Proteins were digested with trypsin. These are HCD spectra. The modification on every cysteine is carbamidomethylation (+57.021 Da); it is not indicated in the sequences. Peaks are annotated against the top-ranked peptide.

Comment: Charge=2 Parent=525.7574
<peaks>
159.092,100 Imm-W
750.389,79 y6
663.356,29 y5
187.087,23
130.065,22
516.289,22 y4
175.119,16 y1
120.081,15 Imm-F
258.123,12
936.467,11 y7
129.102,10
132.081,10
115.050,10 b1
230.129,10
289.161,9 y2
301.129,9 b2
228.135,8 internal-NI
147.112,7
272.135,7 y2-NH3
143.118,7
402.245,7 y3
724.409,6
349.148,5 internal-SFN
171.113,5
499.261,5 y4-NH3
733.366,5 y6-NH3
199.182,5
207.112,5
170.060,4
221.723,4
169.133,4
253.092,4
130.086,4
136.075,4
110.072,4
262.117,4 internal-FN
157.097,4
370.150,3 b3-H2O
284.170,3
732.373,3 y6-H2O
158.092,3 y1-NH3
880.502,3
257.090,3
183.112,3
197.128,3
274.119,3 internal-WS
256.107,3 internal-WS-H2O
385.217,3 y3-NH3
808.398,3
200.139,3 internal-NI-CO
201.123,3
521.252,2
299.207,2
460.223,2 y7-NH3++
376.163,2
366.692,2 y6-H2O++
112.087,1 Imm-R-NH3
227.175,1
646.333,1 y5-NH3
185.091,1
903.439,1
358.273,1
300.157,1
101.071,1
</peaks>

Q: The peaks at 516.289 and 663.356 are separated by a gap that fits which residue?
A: Gap of 147.067 observed, consistent with residue mass 147.068 for phenylalanine (F).

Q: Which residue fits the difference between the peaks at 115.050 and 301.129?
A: Taking the difference yields 186.079, in agreement with tryptophan (W), residue mass 186.079.

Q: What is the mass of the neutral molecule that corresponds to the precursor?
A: 1049.500 Da, which is the difference m/z − 1.00728 multiplied by 2.

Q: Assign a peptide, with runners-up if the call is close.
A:
1. [+43.0058]-AWSFNINR | very strong

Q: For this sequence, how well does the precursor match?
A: The calculated m/z comes out at 525.7594, for an error of -3.8 ppm.